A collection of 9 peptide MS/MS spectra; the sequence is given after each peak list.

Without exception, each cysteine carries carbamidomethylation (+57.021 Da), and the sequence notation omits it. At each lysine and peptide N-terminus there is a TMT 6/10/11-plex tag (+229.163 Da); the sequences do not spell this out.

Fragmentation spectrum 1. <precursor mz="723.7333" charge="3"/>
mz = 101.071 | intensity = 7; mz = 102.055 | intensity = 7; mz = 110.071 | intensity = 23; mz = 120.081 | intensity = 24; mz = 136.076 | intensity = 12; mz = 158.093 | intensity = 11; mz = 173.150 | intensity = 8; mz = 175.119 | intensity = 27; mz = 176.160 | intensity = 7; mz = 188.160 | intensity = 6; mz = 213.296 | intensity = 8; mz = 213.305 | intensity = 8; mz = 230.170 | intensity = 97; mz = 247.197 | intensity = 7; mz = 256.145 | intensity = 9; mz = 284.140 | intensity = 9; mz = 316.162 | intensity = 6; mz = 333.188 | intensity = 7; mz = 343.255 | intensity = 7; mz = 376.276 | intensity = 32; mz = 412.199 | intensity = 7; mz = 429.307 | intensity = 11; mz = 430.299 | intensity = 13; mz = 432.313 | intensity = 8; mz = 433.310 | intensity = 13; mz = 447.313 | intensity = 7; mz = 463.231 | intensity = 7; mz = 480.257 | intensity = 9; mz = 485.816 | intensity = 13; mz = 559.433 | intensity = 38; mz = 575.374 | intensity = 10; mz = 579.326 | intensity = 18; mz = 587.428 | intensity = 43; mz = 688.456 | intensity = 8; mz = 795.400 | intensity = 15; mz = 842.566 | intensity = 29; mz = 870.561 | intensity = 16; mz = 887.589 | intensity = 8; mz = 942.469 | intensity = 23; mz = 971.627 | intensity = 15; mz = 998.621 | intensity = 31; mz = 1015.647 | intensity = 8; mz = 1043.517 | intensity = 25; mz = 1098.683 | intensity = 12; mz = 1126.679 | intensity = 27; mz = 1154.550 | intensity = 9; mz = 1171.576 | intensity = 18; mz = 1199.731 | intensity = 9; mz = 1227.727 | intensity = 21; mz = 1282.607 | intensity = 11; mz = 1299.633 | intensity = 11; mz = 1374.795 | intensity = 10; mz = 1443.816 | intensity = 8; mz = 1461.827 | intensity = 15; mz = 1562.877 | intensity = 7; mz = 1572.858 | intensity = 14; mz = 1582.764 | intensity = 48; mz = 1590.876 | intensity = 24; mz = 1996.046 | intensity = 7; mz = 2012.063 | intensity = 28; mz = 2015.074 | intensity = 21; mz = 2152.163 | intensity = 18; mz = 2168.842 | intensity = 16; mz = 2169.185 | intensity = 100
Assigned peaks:
175.12 → y1+
333.19 → y3+
480.26 → y4+
579.33 → y5+
795.40 → y7+
942.47 → y8+
1043.52 → y9+
1171.58 → y10+
1299.63 → y11+
1582.76 → y13+
587.43 → b1+
870.56 → b3+
998.62 → b4+
1126.68 → b5+
1227.73 → b6+
1374.80 → b7+
1461.83 → b8+
1590.88 → b9+
158.09 → y1-NH3+
316.16 → y3-NH3+
463.23 → y4-NH3+
1154.55 → y10-NH3+
1282.61 → y11-NH3+
1443.82 → b8-H2O+
1572.86 → b9-H2O+
559.43 → a1+
842.57 → a3+
1098.68 → a5+
1199.73 → a6+
1562.88 → a9+
2169.19 → prec+
256.15 → internal-PW-CO
284.14 → internal-PW
412.20 → internal-PWQ
101.07 → immonium Q
102.06 → immonium E
120.08 → immonium F
230.17 → tag ion
Interpretation: KPWQQTFSEVFGTR (99%)

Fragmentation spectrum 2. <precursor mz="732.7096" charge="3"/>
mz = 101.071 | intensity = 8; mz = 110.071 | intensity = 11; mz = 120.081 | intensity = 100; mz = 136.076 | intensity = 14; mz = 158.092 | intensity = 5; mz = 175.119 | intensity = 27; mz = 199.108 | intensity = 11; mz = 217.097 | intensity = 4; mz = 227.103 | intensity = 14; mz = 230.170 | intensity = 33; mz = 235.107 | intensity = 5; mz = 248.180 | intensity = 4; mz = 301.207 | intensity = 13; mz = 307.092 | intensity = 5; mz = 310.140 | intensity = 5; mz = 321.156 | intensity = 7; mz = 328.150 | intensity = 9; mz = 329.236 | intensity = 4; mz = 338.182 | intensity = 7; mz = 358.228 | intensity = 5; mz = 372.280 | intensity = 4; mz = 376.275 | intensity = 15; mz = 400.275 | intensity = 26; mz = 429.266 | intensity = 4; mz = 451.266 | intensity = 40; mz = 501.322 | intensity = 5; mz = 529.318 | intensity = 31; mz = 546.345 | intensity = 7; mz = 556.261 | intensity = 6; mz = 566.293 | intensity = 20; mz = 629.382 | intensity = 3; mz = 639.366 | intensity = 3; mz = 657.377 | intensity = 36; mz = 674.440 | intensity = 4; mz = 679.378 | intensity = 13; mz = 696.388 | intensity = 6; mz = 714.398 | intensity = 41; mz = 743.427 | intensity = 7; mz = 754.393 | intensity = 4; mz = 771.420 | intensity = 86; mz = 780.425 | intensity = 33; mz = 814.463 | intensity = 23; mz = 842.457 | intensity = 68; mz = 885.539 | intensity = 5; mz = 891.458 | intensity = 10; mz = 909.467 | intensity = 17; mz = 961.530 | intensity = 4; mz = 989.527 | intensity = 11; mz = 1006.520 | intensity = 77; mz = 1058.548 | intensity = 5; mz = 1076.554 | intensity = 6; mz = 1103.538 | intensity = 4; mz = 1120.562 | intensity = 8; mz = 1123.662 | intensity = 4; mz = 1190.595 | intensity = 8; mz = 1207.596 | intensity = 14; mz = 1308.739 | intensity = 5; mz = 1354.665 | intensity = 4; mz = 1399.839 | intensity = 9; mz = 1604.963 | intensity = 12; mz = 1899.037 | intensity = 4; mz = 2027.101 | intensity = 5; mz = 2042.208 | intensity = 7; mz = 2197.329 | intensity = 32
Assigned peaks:
175.12 → y1+
338.18 → y2+
451.27 → y3+
566.29 → y4+
679.38 → y5+
780.43 → y6+
909.47 → y7+
1006.52 → y8+
1120.56 → y9+
1207.60 → y10+
1354.67 → y11+
301.21 → b1+
400.28 → b2+
529.32 → b3+
657.38 → b4+
714.40 → b5+
771.42 → b6+
842.46 → b7+
989.53 → b8+
1076.55 → b9+
1190.60 → b10+
158.09 → y1-NH3+
321.16 → y2-NH3+
891.46 → y7-H2O+
1103.54 → y9-NH3+
639.37 → b4-H2O+
696.39 → b5-H2O+
754.39 → b6-NH3+
1058.55 → b9-H2O+
372.28 → a2+
501.32 → a3+
629.38 → a4+
743.43 → a6+
814.46 → a7+
961.53 → a8+
199.11 → internal-PE-CO
217.10 → internal-FS-H2O
227.10 → internal-PE
235.11 → internal-FS
310.14 → internal-PET-H2O
328.15 → internal-PET
556.26 → internal-PETLD
101.07 → immonium Q
120.08 → immonium F
136.08 → immonium Y
230.17 → tag ion
Interpretation: AVEQGGAFSNPETLDLYR (99%)

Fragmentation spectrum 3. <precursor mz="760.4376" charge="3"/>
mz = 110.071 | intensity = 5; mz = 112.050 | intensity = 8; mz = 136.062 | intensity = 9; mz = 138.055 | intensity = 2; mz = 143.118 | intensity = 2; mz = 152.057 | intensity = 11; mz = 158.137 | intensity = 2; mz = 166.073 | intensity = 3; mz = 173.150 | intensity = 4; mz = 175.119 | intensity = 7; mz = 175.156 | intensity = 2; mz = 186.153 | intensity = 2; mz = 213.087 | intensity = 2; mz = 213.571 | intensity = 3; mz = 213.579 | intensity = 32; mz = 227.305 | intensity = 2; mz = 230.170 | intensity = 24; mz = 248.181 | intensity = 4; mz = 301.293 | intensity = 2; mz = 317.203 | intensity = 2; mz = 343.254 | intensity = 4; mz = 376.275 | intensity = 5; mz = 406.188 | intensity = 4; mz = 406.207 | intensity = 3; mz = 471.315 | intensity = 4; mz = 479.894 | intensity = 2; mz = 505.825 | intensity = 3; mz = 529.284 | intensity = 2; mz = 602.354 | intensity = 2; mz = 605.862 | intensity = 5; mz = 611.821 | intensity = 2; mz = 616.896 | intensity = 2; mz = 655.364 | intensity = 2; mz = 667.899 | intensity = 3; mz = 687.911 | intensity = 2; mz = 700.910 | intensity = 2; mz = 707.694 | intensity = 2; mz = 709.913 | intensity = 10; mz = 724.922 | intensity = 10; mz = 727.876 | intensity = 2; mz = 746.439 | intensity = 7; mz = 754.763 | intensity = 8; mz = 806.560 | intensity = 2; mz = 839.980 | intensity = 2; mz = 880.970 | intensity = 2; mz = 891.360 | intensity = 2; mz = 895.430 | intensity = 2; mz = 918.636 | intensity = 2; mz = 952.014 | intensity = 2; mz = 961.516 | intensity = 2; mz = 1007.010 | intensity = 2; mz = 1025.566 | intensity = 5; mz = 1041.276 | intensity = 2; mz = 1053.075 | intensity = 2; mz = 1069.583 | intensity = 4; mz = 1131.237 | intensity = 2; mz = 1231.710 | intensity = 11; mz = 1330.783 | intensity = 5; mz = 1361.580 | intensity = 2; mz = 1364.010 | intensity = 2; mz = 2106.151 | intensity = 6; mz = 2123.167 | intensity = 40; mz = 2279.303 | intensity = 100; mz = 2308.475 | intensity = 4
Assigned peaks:
376.28 → y1+
505.83 → y4++
605.86 → y6++
343.25 → b1+
471.32 → b2+
1069.58 → b7+
754.76 → prec-NH3+++
2279.30 → prec+
230.17 → tag ion
Interpretation: LQQQLNDAENKYK (90%)

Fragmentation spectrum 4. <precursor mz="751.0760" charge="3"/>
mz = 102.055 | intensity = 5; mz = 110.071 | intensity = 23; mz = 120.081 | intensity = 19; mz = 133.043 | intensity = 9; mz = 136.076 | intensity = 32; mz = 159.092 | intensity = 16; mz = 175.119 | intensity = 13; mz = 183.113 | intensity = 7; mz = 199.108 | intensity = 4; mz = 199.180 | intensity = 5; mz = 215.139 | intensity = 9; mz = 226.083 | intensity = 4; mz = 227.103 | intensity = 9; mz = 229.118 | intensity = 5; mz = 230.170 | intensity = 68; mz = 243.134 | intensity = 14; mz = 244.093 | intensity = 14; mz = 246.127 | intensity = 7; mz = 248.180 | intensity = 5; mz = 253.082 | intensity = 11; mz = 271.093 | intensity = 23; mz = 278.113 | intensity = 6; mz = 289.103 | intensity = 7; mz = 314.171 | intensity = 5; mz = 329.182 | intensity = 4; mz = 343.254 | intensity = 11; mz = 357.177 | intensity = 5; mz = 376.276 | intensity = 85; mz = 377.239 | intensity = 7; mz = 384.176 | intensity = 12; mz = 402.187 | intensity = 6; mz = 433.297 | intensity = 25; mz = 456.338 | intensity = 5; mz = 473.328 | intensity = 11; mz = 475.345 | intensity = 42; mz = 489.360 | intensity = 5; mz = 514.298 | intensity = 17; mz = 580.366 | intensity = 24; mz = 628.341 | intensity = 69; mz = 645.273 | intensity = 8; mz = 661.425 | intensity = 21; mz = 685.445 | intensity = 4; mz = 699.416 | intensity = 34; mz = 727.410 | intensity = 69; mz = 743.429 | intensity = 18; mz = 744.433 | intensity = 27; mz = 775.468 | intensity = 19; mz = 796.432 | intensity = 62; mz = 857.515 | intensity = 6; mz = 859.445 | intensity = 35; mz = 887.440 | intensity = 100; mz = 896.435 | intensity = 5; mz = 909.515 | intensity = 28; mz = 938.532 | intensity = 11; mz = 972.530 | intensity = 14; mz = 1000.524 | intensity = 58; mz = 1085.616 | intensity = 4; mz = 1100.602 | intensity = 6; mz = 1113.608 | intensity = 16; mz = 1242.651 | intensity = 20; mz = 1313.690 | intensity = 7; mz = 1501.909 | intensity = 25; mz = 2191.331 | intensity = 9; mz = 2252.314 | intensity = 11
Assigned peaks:
376.28 → y1+
475.35 → y2+
661.43 → y3+
775.47 → y4+
938.53 → y5+
377.24 → b1+
514.30 → b2+
628.34 → b3+
727.41 → b4+
887.44 → b5+
1000.52 → b6+
1113.61 → b7+
1242.65 → b8+
1313.69 → b9+
699.42 → a4+
859.45 → a5+
972.53 → a6+
1085.62 → a7+
215.14 → internal-LE-CO
243.13 → internal-LE
278.11 → internal-YN
314.17 → internal-LEA
102.06 → immonium E
110.07 → immonium H
120.08 → immonium F
133.04 → immonium C(cam)
136.08 → immonium Y
159.09 → immonium W
230.17 → tag ion
Interpretation: FHNVCLLEAYNWVK (99%)

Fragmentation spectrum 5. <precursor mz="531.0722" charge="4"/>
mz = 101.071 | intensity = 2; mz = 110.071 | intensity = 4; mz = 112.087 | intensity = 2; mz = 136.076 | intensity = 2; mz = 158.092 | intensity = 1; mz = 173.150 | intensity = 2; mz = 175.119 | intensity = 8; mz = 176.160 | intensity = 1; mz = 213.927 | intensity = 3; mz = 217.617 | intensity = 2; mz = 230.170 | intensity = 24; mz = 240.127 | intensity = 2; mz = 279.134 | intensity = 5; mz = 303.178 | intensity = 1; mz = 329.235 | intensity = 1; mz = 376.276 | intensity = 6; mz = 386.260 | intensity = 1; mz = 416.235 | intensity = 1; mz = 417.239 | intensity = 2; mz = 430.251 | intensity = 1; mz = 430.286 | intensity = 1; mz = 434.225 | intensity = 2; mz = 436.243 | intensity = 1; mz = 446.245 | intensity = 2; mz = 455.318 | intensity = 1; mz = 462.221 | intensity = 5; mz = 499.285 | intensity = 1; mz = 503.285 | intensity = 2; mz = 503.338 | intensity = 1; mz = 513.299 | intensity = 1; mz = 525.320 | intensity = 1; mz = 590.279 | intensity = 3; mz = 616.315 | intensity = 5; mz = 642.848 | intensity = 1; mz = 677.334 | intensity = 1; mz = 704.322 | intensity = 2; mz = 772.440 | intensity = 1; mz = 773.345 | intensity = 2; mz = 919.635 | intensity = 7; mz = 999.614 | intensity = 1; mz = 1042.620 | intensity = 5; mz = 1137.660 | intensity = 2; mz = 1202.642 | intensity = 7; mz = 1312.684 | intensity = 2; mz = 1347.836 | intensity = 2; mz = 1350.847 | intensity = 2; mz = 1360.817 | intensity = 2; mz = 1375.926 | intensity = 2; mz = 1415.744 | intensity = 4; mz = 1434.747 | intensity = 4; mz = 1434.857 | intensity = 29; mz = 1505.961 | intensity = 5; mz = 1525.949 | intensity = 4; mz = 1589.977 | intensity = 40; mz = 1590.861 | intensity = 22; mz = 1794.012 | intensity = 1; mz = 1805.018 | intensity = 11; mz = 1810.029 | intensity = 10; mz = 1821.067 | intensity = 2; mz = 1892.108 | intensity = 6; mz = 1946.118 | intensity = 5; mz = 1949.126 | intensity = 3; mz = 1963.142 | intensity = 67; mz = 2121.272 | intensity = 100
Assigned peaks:
376.28 → y1+
919.64 → y4+
1505.96 → y7+
1821.07 → y10+
430.25 → b2+
616.32 → b4+
1202.64 → b7+
2121.27 → prec+
230.17 → tag ion
Interpretation: AEADKNDKSVK (90%)

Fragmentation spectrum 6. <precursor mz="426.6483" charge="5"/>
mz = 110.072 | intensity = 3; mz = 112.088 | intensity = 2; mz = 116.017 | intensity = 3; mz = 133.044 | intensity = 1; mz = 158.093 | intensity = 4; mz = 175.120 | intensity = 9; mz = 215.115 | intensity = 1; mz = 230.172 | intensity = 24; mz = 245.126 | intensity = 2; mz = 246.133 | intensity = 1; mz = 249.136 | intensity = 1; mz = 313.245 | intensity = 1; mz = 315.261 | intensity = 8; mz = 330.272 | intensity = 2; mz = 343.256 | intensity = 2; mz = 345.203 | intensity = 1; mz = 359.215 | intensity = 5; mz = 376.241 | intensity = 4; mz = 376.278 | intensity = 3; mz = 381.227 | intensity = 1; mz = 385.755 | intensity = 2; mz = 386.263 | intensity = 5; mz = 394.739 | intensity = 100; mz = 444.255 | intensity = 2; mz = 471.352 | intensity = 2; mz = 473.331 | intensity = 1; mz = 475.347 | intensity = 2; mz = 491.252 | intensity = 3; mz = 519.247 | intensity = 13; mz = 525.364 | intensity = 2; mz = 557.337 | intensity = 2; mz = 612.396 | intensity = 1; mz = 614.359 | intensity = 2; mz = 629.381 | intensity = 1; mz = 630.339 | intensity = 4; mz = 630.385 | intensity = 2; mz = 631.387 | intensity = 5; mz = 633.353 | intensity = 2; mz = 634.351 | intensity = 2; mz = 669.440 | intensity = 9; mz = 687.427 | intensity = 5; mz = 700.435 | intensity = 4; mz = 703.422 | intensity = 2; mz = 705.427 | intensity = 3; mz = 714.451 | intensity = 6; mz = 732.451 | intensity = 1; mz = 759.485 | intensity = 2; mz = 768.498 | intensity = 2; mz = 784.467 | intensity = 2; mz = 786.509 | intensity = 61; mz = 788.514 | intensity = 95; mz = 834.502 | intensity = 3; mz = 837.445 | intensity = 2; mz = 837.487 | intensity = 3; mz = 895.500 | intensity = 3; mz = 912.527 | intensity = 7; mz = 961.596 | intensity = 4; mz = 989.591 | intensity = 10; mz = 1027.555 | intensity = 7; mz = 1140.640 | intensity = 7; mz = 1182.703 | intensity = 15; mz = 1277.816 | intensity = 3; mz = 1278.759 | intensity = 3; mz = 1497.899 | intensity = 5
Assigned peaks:
175.12 → y1+
669.44 → y3+
784.47 → y4+
912.53 → y5+
1027.56 → y6+
1140.64 → y7+
1497.90 → y8+
359.22 → b1+
519.25 → b2+
989.59 → b4+
158.09 → y1-NH3+
895.50 → y5-NH3+
491.25 → a2+
961.60 → a4+
110.07 → immonium H
112.09 → immonium R-NH3
133.04 → immonium C(cam)
230.17 → tag ion
Interpretation: ECLKLDQDHKR (99%)

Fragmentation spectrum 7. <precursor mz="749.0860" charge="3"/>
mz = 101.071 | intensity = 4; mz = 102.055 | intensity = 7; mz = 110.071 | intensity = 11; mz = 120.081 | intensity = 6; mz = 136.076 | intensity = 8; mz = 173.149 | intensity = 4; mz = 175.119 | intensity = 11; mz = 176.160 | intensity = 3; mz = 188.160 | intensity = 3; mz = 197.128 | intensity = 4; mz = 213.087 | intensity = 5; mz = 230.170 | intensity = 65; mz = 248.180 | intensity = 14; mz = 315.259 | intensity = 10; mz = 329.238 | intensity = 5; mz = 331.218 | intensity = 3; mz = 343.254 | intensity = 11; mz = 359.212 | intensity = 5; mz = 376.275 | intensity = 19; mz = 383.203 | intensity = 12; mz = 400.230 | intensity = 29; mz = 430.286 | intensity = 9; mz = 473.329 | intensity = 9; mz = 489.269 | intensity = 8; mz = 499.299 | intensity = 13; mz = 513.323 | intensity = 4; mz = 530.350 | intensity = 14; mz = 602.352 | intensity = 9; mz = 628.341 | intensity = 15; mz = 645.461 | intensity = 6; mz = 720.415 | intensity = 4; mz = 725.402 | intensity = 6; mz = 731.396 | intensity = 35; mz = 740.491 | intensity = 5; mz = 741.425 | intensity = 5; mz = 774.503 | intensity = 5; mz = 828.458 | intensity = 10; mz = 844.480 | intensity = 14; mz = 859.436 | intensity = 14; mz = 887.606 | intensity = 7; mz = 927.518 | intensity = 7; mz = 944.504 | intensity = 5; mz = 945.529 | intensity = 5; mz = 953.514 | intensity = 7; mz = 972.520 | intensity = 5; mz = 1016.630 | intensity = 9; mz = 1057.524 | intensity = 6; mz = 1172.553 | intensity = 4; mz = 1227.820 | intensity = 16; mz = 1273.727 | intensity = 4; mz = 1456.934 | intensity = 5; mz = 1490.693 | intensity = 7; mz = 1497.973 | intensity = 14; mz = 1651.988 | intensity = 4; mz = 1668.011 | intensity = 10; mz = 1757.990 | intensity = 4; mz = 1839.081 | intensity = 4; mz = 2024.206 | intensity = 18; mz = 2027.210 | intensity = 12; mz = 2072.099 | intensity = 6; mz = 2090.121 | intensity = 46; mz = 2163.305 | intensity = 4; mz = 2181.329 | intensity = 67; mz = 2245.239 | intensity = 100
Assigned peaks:
376.28 → y1+
645.46 → y3+
774.50 → y4+
1016.63 → y6+
1273.73 → y8+
1757.99 → y13+
359.21 → b1+
859.44 → b6+
972.52 → b7+
331.22 → a1+
2245.24 → prec+
101.07 → immonium Q
102.06 → immonium E
230.17 → tag ion
Interpretation: EENSGLLQELEELRK (90%)

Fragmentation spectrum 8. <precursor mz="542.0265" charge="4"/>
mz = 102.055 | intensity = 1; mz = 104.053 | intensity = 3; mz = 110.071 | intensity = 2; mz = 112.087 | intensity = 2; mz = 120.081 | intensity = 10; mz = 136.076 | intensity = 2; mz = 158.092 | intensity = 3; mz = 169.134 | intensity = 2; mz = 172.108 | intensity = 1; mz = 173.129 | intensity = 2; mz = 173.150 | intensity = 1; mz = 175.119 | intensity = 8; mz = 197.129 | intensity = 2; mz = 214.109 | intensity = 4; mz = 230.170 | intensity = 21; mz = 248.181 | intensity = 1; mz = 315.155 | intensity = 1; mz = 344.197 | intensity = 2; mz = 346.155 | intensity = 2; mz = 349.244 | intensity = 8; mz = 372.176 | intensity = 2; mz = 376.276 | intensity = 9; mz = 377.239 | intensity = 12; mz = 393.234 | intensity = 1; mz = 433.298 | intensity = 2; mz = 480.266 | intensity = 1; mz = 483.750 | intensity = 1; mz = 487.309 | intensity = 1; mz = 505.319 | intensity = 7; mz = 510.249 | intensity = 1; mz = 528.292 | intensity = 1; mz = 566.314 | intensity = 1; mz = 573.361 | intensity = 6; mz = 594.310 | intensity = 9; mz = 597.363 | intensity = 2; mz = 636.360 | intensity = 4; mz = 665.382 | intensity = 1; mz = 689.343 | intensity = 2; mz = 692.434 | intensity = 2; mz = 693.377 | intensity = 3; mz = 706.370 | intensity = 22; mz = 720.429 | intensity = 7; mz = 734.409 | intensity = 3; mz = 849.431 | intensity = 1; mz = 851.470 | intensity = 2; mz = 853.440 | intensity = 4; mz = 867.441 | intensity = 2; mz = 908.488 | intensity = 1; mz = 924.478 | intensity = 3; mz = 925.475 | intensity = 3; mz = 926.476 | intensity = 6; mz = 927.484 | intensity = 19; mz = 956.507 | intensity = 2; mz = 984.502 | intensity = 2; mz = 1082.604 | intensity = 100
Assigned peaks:
376.28 → y1+
505.32 → y2+
636.36 → y3+
393.23 → b1+
480.27 → b2+
594.31 → b3+
693.38 → b4+
867.44 → b6+
487.31 → y2-H2O+
924.48 → y6-NH3+
849.43 → b6-H2O+
566.31 → a3+
665.38 → a4+
102.06 → immonium E
104.05 → immonium M
120.08 → immonium F
136.08 → immonium Y
230.17 → tag ion
925.48 → y6-NH3+ 13C
Interpretation: YSNVSSIEDSFAMEK (99%)

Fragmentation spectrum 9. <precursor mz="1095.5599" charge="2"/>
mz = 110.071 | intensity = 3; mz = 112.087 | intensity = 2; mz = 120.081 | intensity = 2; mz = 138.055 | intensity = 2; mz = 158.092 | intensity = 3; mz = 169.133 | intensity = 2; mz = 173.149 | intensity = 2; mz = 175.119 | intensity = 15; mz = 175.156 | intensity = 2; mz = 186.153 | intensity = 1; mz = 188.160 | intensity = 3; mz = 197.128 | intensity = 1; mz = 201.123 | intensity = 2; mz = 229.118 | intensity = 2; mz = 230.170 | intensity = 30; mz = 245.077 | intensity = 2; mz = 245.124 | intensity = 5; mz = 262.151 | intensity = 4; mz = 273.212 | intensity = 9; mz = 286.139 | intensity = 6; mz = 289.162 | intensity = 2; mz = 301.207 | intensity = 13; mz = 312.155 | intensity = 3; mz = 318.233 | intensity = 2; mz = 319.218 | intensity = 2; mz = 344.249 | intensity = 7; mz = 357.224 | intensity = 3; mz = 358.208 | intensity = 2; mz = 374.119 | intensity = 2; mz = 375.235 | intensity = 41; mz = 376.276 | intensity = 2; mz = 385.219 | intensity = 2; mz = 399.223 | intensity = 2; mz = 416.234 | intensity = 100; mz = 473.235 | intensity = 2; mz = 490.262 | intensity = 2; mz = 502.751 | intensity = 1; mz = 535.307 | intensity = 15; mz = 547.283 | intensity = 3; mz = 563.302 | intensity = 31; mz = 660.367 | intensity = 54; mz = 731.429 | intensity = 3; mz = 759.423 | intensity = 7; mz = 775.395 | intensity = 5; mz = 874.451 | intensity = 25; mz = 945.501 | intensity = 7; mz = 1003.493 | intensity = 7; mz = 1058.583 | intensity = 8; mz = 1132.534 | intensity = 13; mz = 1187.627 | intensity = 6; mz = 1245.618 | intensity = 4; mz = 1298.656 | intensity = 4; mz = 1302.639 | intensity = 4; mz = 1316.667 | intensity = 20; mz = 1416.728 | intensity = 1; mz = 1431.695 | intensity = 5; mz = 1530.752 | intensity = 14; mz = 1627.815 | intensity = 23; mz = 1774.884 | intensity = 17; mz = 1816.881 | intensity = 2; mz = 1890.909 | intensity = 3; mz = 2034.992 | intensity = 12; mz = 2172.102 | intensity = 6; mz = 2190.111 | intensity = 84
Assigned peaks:
175.12 → y1+
262.15 → y2+
375.24 → y3+
490.26 → y4+
547.28 → y5+
775.40 → y7+
945.50 → y9+
1058.58 → y10+
1187.63 → y11+
1316.67 → y12+
1431.70 → y13+
1627.82 → y15+
1774.88 → y16+
301.21 → b1+
416.23 → b2+
563.30 → b3+
759.42 → b5+
874.45 → b6+
1003.49 → b7+
1132.53 → b8+
1245.62 → b9+
1302.64 → b10+
1530.75 → b12+
158.09 → y1-NH3+
245.12 → y2-NH3+
357.22 → y3-H2O+
358.21 → y3-NH3+
473.24 → y4-NH3+
1298.66 → y12-H2O+
273.21 → a1+
535.31 → a3+
731.43 → a5+
2190.11 → prec+
169.13 → internal-PV-CO
197.13 → internal-PV
201.12 → internal-LS
229.12 → internal-LD
245.08 → internal-DE
286.14 → internal-GLD
312.16 → internal-PVD
374.12 → internal-DEE
399.22 → internal-LGLD
112.09 → immonium R-NH3
120.08 → immonium F
230.17 → tag ion
Interpretation: ADFPVDEELGLDLGDLSR (99%)

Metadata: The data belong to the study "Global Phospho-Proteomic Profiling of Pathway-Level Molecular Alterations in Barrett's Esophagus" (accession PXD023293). The material is from Homo sapiens. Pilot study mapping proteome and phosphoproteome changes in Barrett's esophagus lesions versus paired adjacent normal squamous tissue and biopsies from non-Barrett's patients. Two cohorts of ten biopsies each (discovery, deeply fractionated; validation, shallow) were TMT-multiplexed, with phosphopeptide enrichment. Proteins were subjected to digestion with trypsin. Instrument | Q Exactive HF-X. Peaks come from MaxQuant's processed lists, in which most multiply charged fragments are given as 1+.